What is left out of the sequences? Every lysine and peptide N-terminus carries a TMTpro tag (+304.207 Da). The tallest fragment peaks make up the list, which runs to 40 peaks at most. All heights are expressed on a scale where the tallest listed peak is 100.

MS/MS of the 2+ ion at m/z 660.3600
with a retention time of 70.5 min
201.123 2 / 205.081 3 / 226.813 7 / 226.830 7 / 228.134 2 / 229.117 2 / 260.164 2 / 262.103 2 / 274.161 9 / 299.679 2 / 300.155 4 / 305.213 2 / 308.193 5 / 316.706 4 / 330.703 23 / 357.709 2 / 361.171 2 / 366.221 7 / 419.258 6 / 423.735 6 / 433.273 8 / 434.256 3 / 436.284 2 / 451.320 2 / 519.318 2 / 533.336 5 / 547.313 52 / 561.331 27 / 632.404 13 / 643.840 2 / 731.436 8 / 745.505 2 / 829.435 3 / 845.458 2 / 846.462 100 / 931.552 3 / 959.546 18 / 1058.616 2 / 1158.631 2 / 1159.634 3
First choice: NQIADLVGAD
Certainty: 99%
Chemical formula: C50[13C]7H95N13[15N]2O20; Precursor mass error: +0.1 ppm; Share of listed intensity explained: 63%; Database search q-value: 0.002; Specificity: one end was not made by the enzyme; Order not fixed by the main ion series: I3-A4, A9-D10
Matched peaks: 205.081 = y2, 262.103 = y3, 361.171 = y4, 419.258 = b1, 547.313 = b2, 731.436 = b4, 846.462 = b5, 959.546 = b6, 1058.616 = b7, 829.435 = b5-NH3, 519.318 = a2, 632.404 = a3, 931.552 = a6, 201.123 = int. DL-CO, 228.134 = int. VGA, 229.117 = int. DL, 300.155 = int. IAD, 305.213 = intact tag

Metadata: The digesting enzyme was trypsin. Spectra were acquired on Orbitrap Fusion Lumos.